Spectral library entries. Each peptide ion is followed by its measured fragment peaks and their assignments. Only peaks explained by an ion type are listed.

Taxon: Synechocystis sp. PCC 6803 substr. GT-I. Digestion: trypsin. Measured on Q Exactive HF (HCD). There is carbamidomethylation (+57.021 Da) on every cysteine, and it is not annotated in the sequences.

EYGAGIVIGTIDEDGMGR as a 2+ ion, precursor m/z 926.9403
(136.076, 6) <Imm-Y>
(143.118, 3) <int(GI-CO)>
(171.113, 3) <int(GI)>
(175.119, 6) <y1>
(232.140, 3) <y2>
(242.150, 3) <int(AGI)>
(265.118, 9) <a2>
(270.181, 4) <int(GIV)>
(275.103, 9) <b2-H2O>
(292.129, 3) <int(YGA)>
(293.113, 3) <b2>
(299.171, 7) <int(GAGI)>
(332.124, 9) <b3-H2O>
(341.217, 2) <int(AGIV)>
(349.151, 3) <int(YGAG)>
(350.134, 7) <b3>
(383.264, 2) <int(GIVI)>
(403.161, 11) <b4-H2O>
(420.202, 25) <y4>
(421.170, 3) <b4>
(450.198, 3) <a5>
(460.183, 30) <b5-H2O>
(478.193, 10) <b5>
(535.229, 5) <y5>
(563.283, 15) <a6>
(573.268, 20) <b6-H2O>
(591.277, 16) <b6>
(662.352, 5) <a7>
(664.272, 14) <y6>
(672.336, 8) <b7-H2O>
(690.347, 11) <b7>
(779.299, 14) <y7>
(803.426, 4) <b8>
(892.383, 10) <y8>
(917.943, 4) <precursor-H2O(2+)>
(993.430, 16) <y9>
(1032.442, 5) <y10-H2O>
(1050.452, 100) <y10>
(1145.526, 6) <y11-H2O>
(1163.536, 81) <y11>
(1244.591, 4) <y12-H2O>
(1262.606, 84) <y12>
(1375.691, 8) <y13>
(1432.712, 19) <y14>
(1503.755, 3) <y15>
(1560.774, 5) <y16>
Estimated confidence: 99%

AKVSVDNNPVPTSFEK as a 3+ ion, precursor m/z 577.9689
(120.081, 3) <Imm-F>
(129.102, 25) <y1-H2O>
(130.086, 1) <y1-NH3>
(147.113, 5) <y1>
(169.134, 12) <int(PV-CO)>
(183.113, 1) <b2-NH3>
(197.129, 1) <int(PV)>
(199.108, 1) <int(PT)>
(200.140, 7) <b2>
(212.104, 1) <int(NP)>
(235.108, 1) <int(SF)>
(258.145, 2) <y2-H2O>
(268.130, 3) <int(PTS-H2O)>
(276.155, 3) <y2>
(286.139, 1) <int(PTS)>
(354.682, 6) <y6(2+)>
(405.212, 2) <y3-H2O>
(406.201, 1) <y3-NH3>
(414.714, 9) <b8(2+)>
(423.224, 3) <y3>
(433.208, 2) <int(PTSF)>
(463.242, 1) <b9(2+)>
(485.308, 3) <b5>
(510.257, 7) <y4>
(562.252, 6) <int(PTSFE)>
(611.309, 4) <y5>
(690.346, 6) <y6-H2O>
(708.357, 100) <y6>
(714.378, 3) <b7>
(807.425, 2) <y7>
(811.394, 7) <b8-NH3>
(828.421, 39) <b8>
(904.477, 7) <y8>
(1024.536, 2) <b10>
Estimated confidence: 99%

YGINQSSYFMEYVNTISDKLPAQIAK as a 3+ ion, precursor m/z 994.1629
(216.098, 9) <int(QS)>
(218.150, 26) <y2>
(221.092, 33) <b2>
(228.134, 12) <int(IN)>
(243.109, 32) <int(NQ)>
(261.090, 6) <int(ME)>
(285.156, 13) <int(GIN)>
(297.156, 16) <int(PAQ)>
(330.141, 7) <int(NQS)>
(331.234, 19) <y3>
(334.176, 26) <b3>
(338.134, 3) <int(SSY)>
(356.192, 4) <int(INQ)>
(398.169, 5) <int(SYF)>
(408.158, 7) <int(FME)>
(410.240, 9) <int(LPAQ)>
(420.224, 6) <a4>
(431.192, 8) <b4-NH3>
(434.784, 3) <y8(2+)>
(448.219, 25) <b4>
(459.294, 8) <y4>
(481.276, 9) <int(PAQIA)>
(485.204, 4) <int(SSYF)>
(530.331, 6) <y5>
(559.252, 16) <b5-NH3>
(571.221, 6) <int(YFME)>
(576.277, 19) <b5>
(627.383, 100) <y6>
(646.286, 8) <b6-NH3>
(699.901, 16) <y13(2+)>
(740.466, 26) <y7>
(749.436, 10) <y14(2+)>
(830.966, 22) <y15(2+)>
(868.561, 22) <y8>
(895.397, 3) <b8-H2O>
(895.488, 19) <y16(2+)>
(913.406, 8) <b8>
(961.008, 38) <y17(2+)>
(983.592, 13) <y9>
(988.496, 7) <precursor-NH3(3+)>
(988.822, 17) <precursor-NH3(3+) M+1>
(1034.545, 47) <y18(2+)>
(1060.469, 6) <b9>
(1070.622, 74) <y10>
(1116.075, 33) <y19(2+)>
(1159.592, 40) <y20(2+)>
(1183.703, 32) <y11>
(1194.093, 6) <y21-H2O(2+)>
(1194.595, 11) <y21-NH3(2+)>
(1203.109, 72) <y21(2+)>
(1258.128, 7) <y22-H2O(2+)>
(1258.635, 16) <y22-H2O(2+) M+1>
(1267.140, 12) <y22(2+)>
(1267.634, 24) <y22(2+) M+1>
(1284.753, 20) <y12>
(1303.536, 4) <b11-NH3>
(1315.644, 8) <y23-NH3(2+)>
(1320.557, 8) <b11>
(1324.161, 31) <y23(2+)>
(1381.770, 9) <y13-NH3>
(1398.796, 57) <y13>
(1483.617, 4) <b12>
(1497.864, 20) <y14>
(1643.896, 4) <y15-NH3>
(1660.924, 15) <y15>
(1661.934, 18) <y15 M+1>
(1789.967, 10) <y16>
(1921.022, 11) <y17>
Estimated confidence: 99%